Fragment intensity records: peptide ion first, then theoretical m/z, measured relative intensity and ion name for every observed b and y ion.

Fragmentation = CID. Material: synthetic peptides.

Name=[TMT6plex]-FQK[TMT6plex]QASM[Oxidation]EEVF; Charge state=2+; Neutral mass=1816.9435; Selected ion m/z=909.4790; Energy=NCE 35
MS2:
377.239 | 2 (b1); 505.297 | 3 (b2); 523.240 | 2 (y4); 531.329 | 6 (b5^2)
574.845 | 8 (b6^2); 648.363 | 6 (b7^2); 657.334 | 4 (y9^2); 712.884 | 15 (b8^2)
721.363 | 2 (y10^2); 777.405 | 80 (b9^2); 826.940 | 100 (b10^2); 828.344 | 2 (y7)
862.555 | 6 (b3); 990.614 | 4 (b4); 1061.651 | 6 (b5); 1148.683 | 3 (b6)
1295.718 | 2 (b7); 1313.661 | 1 (y9); 1424.761 | 1 (b8); 1441.719 | 2 (y10)

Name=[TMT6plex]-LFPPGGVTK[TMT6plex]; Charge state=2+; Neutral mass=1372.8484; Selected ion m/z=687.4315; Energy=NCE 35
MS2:
343.254 | 36 (b1); 376.276 | 6 (y1); 394.247 | 4 (y6^2); 442.774 | 28 (y7^2)
477.323 | 8 (y2); 490.323 | 66 (b2); 516.308 | 2 (y8^2); 576.392 | 2 (y3)
587.375 | 3 (b3); 633.413 | 4 (y4); 690.435 | 7 (y5); 741.450 | 1 (b5)
787.488 | 20 (y6); 798.471 | 2 (b6); 884.540 | 100 (y7); 897.540 | 2 (b7)
998.587 | 2 (b8); 1031.609 | 27 (y8)

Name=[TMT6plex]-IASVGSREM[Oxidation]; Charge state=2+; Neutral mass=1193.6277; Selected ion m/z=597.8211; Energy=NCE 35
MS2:
269.618 | 2 (y4^2); 295.096 | 3 (y2); 343.254 | 50 (b1); 414.291 | 32 (b2)
451.197 | 67 (y3); 501.323 | 100 (b3); 515.298 | 97 (b8^2); 538.229 | 6 (y4)
600.392 | 19 (b4); 657.413 | 22 (b5); 694.319 | 12 (y6); 744.445 | 19 (b6)
781.351 | 28 (y7); 852.388 | 71 (y8); 900.546 | 2 (b7); 1029.589 | 6 (b8)

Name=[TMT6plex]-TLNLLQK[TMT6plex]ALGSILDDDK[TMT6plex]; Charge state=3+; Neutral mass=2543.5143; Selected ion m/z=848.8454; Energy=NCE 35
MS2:
331.218 | 6 (b1); 376.276 | 42 (y1); 444.302 | 3 (b2); 491.303 | 31 (y2)
558.345 | 7 (b3); 606.330 | 38 (y3); 635.418 | 19 (b7^2); 670.937 | 36 (b8^2)
671.429 | 29 (b4); 721.357 | 17 (y4); 727.479 | 63 (b9^2); 755.990 | 32 (b10^2)
784.513 | 11 (b5); 799.506 | 40 (b11^2); 816.982 | 12 (y11^2); 834.441 | 27 (y5)
856.048 | 11 (b12^2); 881.012 | 5 (y12^2); 912.572 | 32 (b6); 937.554 | 10 (y13^2)
947.525 | 9 (y6); 970.103 | 74 (b14^2); 994.096 | 4 (y14^2); 1027.617 | 33 (b15^2)
1034.557 | 13 (y7); 1051.117 | 14 (y15^2); 1085.130 | 100 (b16^2); 1091.578 | 29 (y8)
1107.659 | 17 (y16^2); 1204.662 | 11 (y9); 1269.829 | 4 (b7); 1275.699 | 9 (y10)
1340.867 | 3 (b8); 1453.951 | 1 (b9)

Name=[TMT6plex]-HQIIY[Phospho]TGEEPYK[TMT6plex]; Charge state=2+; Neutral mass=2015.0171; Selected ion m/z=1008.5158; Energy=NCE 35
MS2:
367.229 | 13 (b1); 376.276 | 26 (y1); 476.253 | 2 (y6^2); 495.288 | 35 (b2)
539.339 | 7 (y2); 608.372 | 38 (b3); 626.302 | 1 (b8^2); 636.392 | 100 (y3)
648.292 | 7 (y8^2); 690.824 | 2 (b9^2); 704.834 | 3 (y9^2); 721.456 | 33 (b4)
765.434 | 30 (y4); 825.405 | 2 (y11^2); 894.477 | 11 (y5); 951.498 | 34 (y6)
964.485 | 36 (b5); 1052.546 | 27 (y7); 1065.533 | 6 (b6); 1122.555 | 5 (b7)
1251.597 | 29 (b8); 1295.576 | 30 (y8); 1380.640 | 78 (b9); 1408.660 | 30 (y9)
1477.693 | 2 (b10); 1521.744 | 21 (y10); 1640.756 | 11 (b11)

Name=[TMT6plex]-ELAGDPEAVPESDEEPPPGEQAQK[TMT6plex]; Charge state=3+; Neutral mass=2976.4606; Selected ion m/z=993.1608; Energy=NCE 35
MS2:
359.213 | 1 (b1); 376.276 | 4 (y1); 493.777 | 5 (y7^2); 504.334 | 3 (y2)
542.303 | 8 (y8^2); 543.334 | 7 (b3); 575.371 | 3 (y3); 590.830 | 100 (y9^2)
655.351 | 3 (y10^2); 703.430 | 3 (y4); 715.382 | 8 (b5); 777.386 | 1 (y12^2)
812.435 | 2 (b6); 820.902 | 3 (y13^2); 832.473 | 2 (y5); 889.494 | 2 (y6)
933.950 | 47 (y15^2); 941.478 | 2 (b7); 983.484 | 2 (y16^2); 986.547 | 1 (y7)
1012.515 | 4 (b8); 1019.002 | 2 (y17^2); 1083.600 | 5 (y8); 1111.583 | 50 (b9)
1132.050 | 3 (y19^2); 1180.652 | 19 (y9); 1309.695 | 2 (y10); 1310.135 | 2 (y23^2)
1337.679 | 2 (b11); 1553.765 | 1 (y12); 1668.780 | 2 (b14); 1797.823 | 31 (b15)
1866.892 | 2 (y15)

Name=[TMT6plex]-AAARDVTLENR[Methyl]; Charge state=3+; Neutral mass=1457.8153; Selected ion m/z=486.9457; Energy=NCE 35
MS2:
189.135 | 8 (y1); 273.156 | 2 (y4^2); 300.195 | 11 (b4^2); 301.207 | 3 (b1)
303.178 | 40 (y2); 323.680 | 7 (y5^2); 357.708 | 36 (b5^2); 372.244 | 5 (b2)
373.214 | 2 (y6^2); 407.243 | 5 (b6^2); 430.727 | 1 (y7^2); 432.220 | 11 (y3)
443.282 | 10 (b3); 457.766 | 32 (b7^2); 514.309 | 15 (b8^2); 544.296 | 1 (y9^2)
545.304 | 12 (y4); 578.830 | 100 (b9^2); 579.815 | 15 (y10^2); 599.383 | 3 (b4)
635.851 | 24 (b10^2); 646.352 | 21 (y5); 714.410 | 6 (b5); 745.420 | 11 (y6)
860.447 | 5 (y7)

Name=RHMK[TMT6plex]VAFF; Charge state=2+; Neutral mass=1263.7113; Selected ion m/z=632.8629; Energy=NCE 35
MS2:
294.167 | 5 (b2); 313.155 | 7 (y2); 384.192 | 2 (y3); 391.736 | 4 (b4^2)
420.763 | 3 (y5^2); 441.271 | 2 (b5^2); 476.789 | 34 (b6^2); 483.260 | 2 (y4)
486.283 | 46 (y6^2); 550.323 | 100 (b7^2); 554.812 | 9 (y7^2); 782.466 | 2 (b4)
881.534 | 2 (b5); 952.571 | 6 (b6); 971.559 | 9 (y6); 1099.640 | 5 (b7)
1108.617 | 6 (y7)

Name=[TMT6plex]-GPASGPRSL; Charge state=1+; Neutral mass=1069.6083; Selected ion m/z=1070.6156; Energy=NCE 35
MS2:
384.244 | 2 (b2); 455.282 | 46 (b3); 472.288 | 14 (y4); 529.309 | 23 (y5)
542.314 | 60 (b4); 599.335 | 57 (b5); 616.341 | 13 (y6); 687.378 | 4 (y7)
696.388 | 5 (b6); 784.431 | 36 (y8); 852.489 | 100 (b7); 939.521 | 48 (b8)

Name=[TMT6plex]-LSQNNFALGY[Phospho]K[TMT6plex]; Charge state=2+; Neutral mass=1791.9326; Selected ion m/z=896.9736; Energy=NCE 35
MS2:
343.254 | 32 (b1); 376.276 | 32 (y1); 430.286 | 18 (b2); 558.345 | 21 (b3)
561.283 | 1 (y7^2); 618.305 | 1 (y8^2); 619.305 | 17 (y2); 672.388 | 30 (b4)
676.327 | 100 (y3); 725.850 | 4 (y10^2); 786.431 | 39 (b5); 789.411 | 67 (y4)
860.448 | 66 (y5); 933.499 | 49 (b6); 1004.536 | 66 (b7); 1007.516 | 35 (y6)
1117.620 | 73 (b8); 1121.559 | 28 (y7); 1174.642 | 17 (b9); 1235.602 | 28 (y8)
1363.661 | 1 (y9); 1417.672 | 18 (b10); 1450.693 | 36 (y10)

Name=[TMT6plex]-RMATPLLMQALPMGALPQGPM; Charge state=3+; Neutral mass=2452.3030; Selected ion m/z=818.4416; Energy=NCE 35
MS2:
247.111 | 1 (y2); 304.133 | 1 (y3); 506.812 | 3 (b7^2); 529.244 | 23 (y5)
572.333 | 4 (b8^2); 636.362 | 5 (b9^2); 642.328 | 4 (y6); 671.880 | 10 (b10^2)
713.365 | 2 (y7); 728.422 | 64 (b11^2); 770.387 | 4 (y8); 776.949 | 2 (b12^2)
786.449 | 9 (b5); 842.469 | 4 (b13^2); 870.980 | 1 (b14^2); 906.498 | 12 (b15^2)
963.040 | 100 (b16^2); 998.480 | 21 (y10); 1011.567 | 1 (b17^2); 1075.596 | 11 (b18^2)
1104.107 | 18 (b19^2); 1111.564 | 3 (y11); 1310.660 | 1 (y13)

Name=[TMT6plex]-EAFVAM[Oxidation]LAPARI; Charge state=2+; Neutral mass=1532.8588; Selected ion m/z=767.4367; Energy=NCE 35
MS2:
359.240 | 45 (y3); 430.250 | 38 (b2); 456.293 | 48 (y4); 527.330 | 34 (y5)
577.318 | 59 (b3); 640.414 | 24 (y6); 676.387 | 69 (b4); 701.889 | 100 (b11^2)
747.424 | 41 (b5); 787.449 | 14 (y7); 858.487 | 34 (y8); 894.459 | 41 (b6)
957.555 | 24 (y9); 1007.543 | 28 (b7); 1078.580 | 76 (b8); 1104.623 | 24 (y10)
1175.661 | 34 (y11); 1246.670 | 7 (b10)

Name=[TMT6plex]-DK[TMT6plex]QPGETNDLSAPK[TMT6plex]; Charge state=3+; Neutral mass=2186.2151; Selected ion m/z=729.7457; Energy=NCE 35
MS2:
272.686 | 2 (y3^2); 316.202 | 2 (y4^2); 345.197 | 29 (b1); 351.731 | 4 (b2^2)
372.744 | 1 (y5^2); 376.276 | 19 (y1); 415.760 | 48 (b3^2); 430.258 | 2 (y6^2)
464.287 | 4 (b4^2); 473.328 | 100 (y2); 487.279 | 4 (y7^2); 492.798 | 7 (b5^2)
537.803 | 2 (y8^2); 544.366 | 40 (y3); 557.319 | 65 (b6^2); 602.325 | 4 (y9^2)
607.843 | 22 (b7^2); 630.835 | 5 (y10^2); 631.398 | 56 (y4); 679.362 | 13 (y11^2)
702.455 | 33 (b2); 722.378 | 75 (b9^2); 743.391 | 5 (y12^2); 744.482 | 62 (y5)
778.920 | 51 (b10^2); 822.436 | 27 (b11^2); 830.514 | 25 (b3); 857.954 | 25 (b12^2)
859.509 | 77 (y6); 906.481 | 3 (b13^2); 922.020 | 38 (y13^2); 927.566 | 2 (b4)
973.552 | 6 (y7); 984.588 | 3 (b5); 1074.599 | 5 (y8); 1113.630 | 7 (b6)
1214.678 | 4 (b7); 1357.716 | 4 (y11)

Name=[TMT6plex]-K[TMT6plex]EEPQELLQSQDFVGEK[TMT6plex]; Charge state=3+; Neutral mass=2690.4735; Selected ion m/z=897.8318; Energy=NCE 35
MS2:
331.208 | 2 (y4^2); 358.739 | 5 (b2^2); 376.276 | 23 (y1); 423.260 | 11 (b3^2)
471.787 | 2 (b4^2); 505.318 | 11 (y2); 526.285 | 1 (y7^2); 535.816 | 11 (b5^2)
562.340 | 100 (y3); 569.801 | 1 (y8^2); 587.428 | 4 (b1); 600.337 | 6 (b6^2)
633.830 | 3 (y9^2); 656.879 | 84 (b7^2); 661.408 | 44 (y4); 690.372 | 3 (y10^2)
713.421 | 73 (b8^2); 716.471 | 6 (b2); 777.451 | 88 (b9^2); 808.477 | 53 (y5)
820.967 | 26 (b10^2); 845.513 | 18 (b3); 875.465 | 4 (y13^2); 884.996 | 11 (b11^2)
923.504 | 41 (y6); 942.566 | 70 (b4); 1016.044 | 45 (b13^2); 1051.562 | 29 (y7)
1053.034 | 10 (y16^2); 1065.578 | 68 (b14^2); 1070.625 | 5 (b5); 1094.089 | 23 (b15^2)
1138.594 | 58 (y8); 1158.610 | 15 (b16^2); 1199.667 | 11 (b6); 1266.653 | 25 (y9)
1312.751 | 12 (b7); 1379.737 | 11 (y10); 1425.835 | 15 (b8); 1492.821 | 5 (y11)
1553.894 | 5 (b9); 1621.864 | 2 (y12); 1640.926 | 3 (b10); 1846.975 | 4 (y14)